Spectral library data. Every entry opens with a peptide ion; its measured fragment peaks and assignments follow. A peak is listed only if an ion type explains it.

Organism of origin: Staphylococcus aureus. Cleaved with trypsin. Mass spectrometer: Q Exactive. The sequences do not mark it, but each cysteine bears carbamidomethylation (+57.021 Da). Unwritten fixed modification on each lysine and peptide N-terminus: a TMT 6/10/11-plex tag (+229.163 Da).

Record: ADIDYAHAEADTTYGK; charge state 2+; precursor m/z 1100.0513
110.071:11.5 = imm H
181.108:2.1 = int AH-CO
209.103:7.2 = int AH
230.170:53.5 = intact tag
273.212:7.1 = a1
301.207:12.3 = b1
338.145:2.0 = int HAE
372.166:2.4 = int YAH
376.275:16.5 = y1
409.182:2.0 = int AHAE
416.233:72.9 = b2
433.296:34.9 = y2
501.323:3.9 = a3
529.317:12.6 = b3
596.359:22.6 = y3
644.344:100.0 = b4
697.406:14.5 = y4
779.412:10.0 = a5
798.454:40.1 = y5
807.407:40.5 = b5
850.449:8.3 = a6
878.444:48.6 = b6
913.482:13.1 = y6
984.518:18.9 = y7
987.509:9.9 = a7
1015.503:25.4 = b7
1086.540:12.8 = b8
1091.044:2.2 = p-H2O²⁺
1095.549:2.9 = y8-H2O
1113.561:17.1 = y8
1184.598:26.3 = y9
1187.587:2.2 = a9
1215.583:11.5 = b9
1286.621:3.9 = b10
1303.648:2.3 = y10-H2O
1321.656:18.3 = y10
1392.694:7.8 = y11
1401.645:12.8 = b11
1555.756:7.6 = y12
1585.730:2.0 = b13-H2O
1670.785:2.6 = y13
1783.868:2.1 = y14
Confidence: 0.99